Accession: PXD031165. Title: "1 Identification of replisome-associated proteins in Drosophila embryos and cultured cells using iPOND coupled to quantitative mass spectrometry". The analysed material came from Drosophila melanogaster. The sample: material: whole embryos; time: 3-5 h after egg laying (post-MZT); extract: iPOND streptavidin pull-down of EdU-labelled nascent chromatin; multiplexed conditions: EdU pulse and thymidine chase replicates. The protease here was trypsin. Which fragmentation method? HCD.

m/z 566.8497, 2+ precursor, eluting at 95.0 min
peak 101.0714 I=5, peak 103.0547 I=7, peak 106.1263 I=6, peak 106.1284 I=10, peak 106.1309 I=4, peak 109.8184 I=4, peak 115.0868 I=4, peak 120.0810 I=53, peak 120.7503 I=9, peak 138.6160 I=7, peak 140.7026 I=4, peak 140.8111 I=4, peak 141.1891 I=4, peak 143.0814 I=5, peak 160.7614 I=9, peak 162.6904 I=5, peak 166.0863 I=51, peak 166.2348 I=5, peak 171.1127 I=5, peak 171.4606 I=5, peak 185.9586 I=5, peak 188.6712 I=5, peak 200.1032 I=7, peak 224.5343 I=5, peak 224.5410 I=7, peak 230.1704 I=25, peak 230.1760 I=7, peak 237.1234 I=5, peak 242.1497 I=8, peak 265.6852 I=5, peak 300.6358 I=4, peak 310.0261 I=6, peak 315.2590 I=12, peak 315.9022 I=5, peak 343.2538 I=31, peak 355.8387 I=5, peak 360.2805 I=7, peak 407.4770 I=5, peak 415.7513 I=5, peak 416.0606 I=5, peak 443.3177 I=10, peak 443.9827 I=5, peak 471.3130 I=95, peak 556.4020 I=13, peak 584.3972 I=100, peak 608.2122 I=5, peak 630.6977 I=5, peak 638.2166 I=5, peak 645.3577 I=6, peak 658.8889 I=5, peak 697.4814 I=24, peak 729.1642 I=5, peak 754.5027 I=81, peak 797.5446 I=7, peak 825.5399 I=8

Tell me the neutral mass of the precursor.
Using (m/z − 1.00728) × 2, the mass is 1131.685 Da.

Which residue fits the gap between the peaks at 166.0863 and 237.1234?
Observed difference: 71.0371. Matching residue: alanine (A). Residue mass: 71.0371.

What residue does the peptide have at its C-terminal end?
Phenylalanine (F)

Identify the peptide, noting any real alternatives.
(tmt)-LQLLGAAAF (0.99)

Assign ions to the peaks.
y1 (166.09), y2 (237.12), b1 (343.25), b2 (471.31), b3 (584.40), b4 (697.48), b5 (754.50), b6 (825.54), a1 (315.26), a2 (443.32), a3 (556.40), a6 (797.54), int AA-CO (115.09), int AA (143.08), int LG (171.11), int GAA (200.10), int QL (242.15), imm. Q (101.07), imm. F (120.08), whole tag (230.17)

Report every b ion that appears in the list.
b1, b2, b3, b4, b5 and b6.

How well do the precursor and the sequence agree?
The error is -0.6 ppm relative to the theoretical m/z of 566.8500.

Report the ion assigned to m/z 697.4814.
m/z 697.4814 is b4: the first 4 residues (LQLL), charge 1+.